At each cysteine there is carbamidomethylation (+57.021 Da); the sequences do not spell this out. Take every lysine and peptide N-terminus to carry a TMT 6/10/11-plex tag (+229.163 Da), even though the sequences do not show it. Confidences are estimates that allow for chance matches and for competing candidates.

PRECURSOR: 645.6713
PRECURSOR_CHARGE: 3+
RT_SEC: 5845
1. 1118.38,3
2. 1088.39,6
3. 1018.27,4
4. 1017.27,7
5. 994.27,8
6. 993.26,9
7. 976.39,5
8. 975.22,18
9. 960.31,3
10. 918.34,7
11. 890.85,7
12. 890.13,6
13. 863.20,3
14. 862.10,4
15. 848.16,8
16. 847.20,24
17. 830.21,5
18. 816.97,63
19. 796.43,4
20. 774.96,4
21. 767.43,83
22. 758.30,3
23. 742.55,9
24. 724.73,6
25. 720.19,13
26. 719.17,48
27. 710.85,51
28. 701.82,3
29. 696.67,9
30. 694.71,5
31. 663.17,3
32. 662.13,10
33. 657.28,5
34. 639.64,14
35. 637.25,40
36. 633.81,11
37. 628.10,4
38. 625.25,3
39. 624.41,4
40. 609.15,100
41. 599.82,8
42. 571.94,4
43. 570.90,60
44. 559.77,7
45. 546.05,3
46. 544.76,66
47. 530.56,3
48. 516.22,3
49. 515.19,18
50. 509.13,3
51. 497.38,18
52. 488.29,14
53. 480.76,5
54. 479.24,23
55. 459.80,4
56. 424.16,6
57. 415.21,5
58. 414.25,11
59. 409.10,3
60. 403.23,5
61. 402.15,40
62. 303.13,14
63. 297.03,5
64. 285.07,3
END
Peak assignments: y2 303.13, y3 402.15, y4 515.19, y5 662.13, y6 719.17, y7 847.20, y7(2+) 424.16, y8 960.31, y8(2+) 480.76, y9 1017.27, y9(2+) 509.13, y10 1118.38, y10(2+) 559.77, b2 414.25, b4 657.28, b6 918.34, b7 975.22, b7(2+) 488.29, b8 1088.39, b8(2+) 544.76, b9(2+) 609.15, b10(2+) 637.25, b11(2+) 710.85, b12(2+) 767.43, b13(2+) 816.97, b7-H2O(2+) 479.24, b9-H2O(2+) 599.82, y3 isotope 403.23, y4 isotope 516.22, y5 isotope 663.17, y6 isotope 720.19, y7 isotope 848.16, b7 isotope 976.39, y9 isotope 1018.27
Peptide call: LADQCTGLQGFLVFH
Reliability: 99%
Modified residues: only the fixed ones
Backbone bonds with an ion: 11 of 14
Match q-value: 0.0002
Observed mass: 1933.992 Da

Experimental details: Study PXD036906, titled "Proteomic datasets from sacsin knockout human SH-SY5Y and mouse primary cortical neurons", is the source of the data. Taxon: Mus musculus. The proteins underwent trypsin digestion. Peptides were fragmented with CID. Fragments were measured at unit resolution, so match them within 0.5 m/z.